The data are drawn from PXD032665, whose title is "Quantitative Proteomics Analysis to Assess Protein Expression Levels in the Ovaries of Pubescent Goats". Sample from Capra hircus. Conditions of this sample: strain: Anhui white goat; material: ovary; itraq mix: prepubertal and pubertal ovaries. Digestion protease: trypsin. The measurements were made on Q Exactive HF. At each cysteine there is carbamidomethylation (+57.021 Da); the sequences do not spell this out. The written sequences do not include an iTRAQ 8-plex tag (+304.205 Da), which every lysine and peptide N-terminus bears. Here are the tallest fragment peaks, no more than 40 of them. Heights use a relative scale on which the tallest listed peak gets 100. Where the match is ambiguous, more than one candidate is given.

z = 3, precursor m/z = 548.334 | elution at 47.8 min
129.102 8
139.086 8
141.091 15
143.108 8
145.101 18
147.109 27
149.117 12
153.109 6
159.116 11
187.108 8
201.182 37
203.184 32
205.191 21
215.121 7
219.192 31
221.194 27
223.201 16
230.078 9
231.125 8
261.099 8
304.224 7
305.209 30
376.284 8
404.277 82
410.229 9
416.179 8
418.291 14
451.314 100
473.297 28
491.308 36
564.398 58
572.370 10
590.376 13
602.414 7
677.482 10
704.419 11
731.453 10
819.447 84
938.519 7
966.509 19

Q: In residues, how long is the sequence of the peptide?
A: Number of residues: 9.

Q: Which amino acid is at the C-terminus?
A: Lysine, K.

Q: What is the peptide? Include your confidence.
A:
1) VSVNDFIIK (confidence 99%)

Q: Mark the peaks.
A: 451.314 = y1 | 564.398 = y2 | 677.482 = y3 | 404.277 = b1 | 491.308 = b2 | 590.376 = b3 | 704.419 = b4 | 819.447 = b5 | 966.509 = b6 | 473.297 = b2-H2O | 572.370 = b3-H2O | 376.284 = a1 | 938.519 = a6 | 187.108 = internal-SV | 305.209 = tag ion

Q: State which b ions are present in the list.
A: b1, b2, b3, b4, b5 and b6.

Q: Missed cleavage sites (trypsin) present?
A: Zero missed sites.

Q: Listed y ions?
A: y1, y2 and y3.